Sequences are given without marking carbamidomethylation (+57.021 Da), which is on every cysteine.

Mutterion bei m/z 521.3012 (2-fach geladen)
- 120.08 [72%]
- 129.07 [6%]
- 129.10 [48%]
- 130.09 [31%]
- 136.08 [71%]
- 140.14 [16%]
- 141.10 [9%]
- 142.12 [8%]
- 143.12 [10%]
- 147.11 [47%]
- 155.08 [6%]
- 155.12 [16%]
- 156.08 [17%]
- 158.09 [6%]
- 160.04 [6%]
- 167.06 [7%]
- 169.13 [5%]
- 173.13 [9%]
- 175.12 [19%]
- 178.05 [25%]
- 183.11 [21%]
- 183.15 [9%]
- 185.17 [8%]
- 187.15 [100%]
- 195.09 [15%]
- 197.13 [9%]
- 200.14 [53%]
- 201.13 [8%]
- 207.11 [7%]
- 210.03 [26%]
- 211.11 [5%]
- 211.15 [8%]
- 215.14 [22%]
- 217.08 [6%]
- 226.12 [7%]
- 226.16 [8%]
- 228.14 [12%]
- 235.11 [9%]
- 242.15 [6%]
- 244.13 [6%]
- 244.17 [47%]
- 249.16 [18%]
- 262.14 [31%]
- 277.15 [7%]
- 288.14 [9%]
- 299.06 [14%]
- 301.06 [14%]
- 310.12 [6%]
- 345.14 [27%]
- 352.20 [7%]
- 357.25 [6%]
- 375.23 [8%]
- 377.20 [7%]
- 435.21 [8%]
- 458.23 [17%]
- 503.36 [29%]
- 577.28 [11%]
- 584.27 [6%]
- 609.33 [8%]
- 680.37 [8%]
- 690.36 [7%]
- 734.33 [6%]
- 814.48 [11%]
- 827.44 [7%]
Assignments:
  147.11 y1 +K
  244.17 y2 +P
  357.25 y3 +L
  814.48 y7
  228.14 b2 +NL
  129.10 y1-H2O
  130.09 y1-NH3
  226.16 y2-H2O
  211.11 b2-NH3
  200.14 a2
Candidate: NLSEQLLPK
Certainty: 0.60
Runners-up: something else (prob. 0.40)
Measured neutral mass: 1040.588 Da

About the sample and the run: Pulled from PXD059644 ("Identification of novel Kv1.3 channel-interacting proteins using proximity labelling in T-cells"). The sample derives from Homo sapiens. Sample details: strain: Jurkat clone E6-1; material: cells; medium: RPMI-1640 with 10% FBS. For digestion, trypsin was used. Spectra from Q Exactive. Peaks come from MaxQuant's processed lists, in which most multiply charged fragments are given as 1+.